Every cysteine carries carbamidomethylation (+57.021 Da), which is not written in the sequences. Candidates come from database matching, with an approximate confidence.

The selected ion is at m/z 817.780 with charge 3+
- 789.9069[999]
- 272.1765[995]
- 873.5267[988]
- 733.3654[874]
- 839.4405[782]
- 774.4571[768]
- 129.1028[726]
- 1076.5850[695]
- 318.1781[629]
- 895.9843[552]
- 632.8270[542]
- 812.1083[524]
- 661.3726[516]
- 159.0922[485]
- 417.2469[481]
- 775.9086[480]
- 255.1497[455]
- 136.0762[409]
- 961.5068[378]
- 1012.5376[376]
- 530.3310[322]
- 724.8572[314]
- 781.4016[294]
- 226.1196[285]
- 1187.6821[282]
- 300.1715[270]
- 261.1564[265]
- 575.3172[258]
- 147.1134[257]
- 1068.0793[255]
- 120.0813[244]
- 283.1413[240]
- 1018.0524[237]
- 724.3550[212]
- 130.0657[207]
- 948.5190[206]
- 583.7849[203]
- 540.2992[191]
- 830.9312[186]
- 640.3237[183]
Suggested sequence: WLKELRDHADSNIVIMLVGNK (confidence 99%)
Mods: none
Calculated monoisotopic mass: 2450.3104 Da
Intensity explained: 82%
Observed mass: 2450.318 Da
Fragment matches:
- 789.9069[999] (b13(2+))
- 272.1765[995] (a2)
- 873.5267[988] (y8)
- 733.3654[874] (b12(2+))
- 839.4405[782] (b14(2+))
- 774.4571[768] (y7)
- 129.1028[726] (y1-H2O)
- 1076.5850[695] (y19(2+))
- 318.1781[629] (y3)
- 895.9843[552] (b15(2+))
- 632.8270[542] (b10(2+))
- 812.1083[524] (parent-NH3(3+))
- 661.3726[516] (y6)
- 159.0922[485] (W immonium)
- 417.2469[481] (y4)
- 775.9086[480] (unassigned)
- 255.1497[455] (unassigned)
- 136.0762[409] (unassigned)
- 961.5068[378] (b16(2+))
- 1012.5376[376] (y18(2+))
- 530.3310[322] (y5)
- 724.8572[314] (b12-NH3(2+))
- 781.4016[294] (b13-NH3(2+))
- 226.1196[285] (unassigned)
- 1187.6821[282] (y11)
- 300.1715[270] (b2)
- 261.1564[265] (y2)
- 575.3172[258] (b9(2+))
- 147.1134[257] (y1)
- 1068.0793[255] (y19-NH3(2+))
- 120.0813[244] (unassigned)
- 283.1413[240] (unassigned)
- 1018.0524[237] (b17(2+))
- 724.3550[212] (b12-H2O(2+))
- 130.0657[207] (unassigned)
- 948.5190[206] (unassigned)
- 583.7849[203] (unassigned)
- 540.2992[191] (unassigned)
- 830.9312[186] (b14-NH3(2+))
- 640.3237[183] (unassigned)

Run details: Sample from Homo sapiens. Cleavage enzyme: trypsin. For these spectra the fragmentation method was HCD.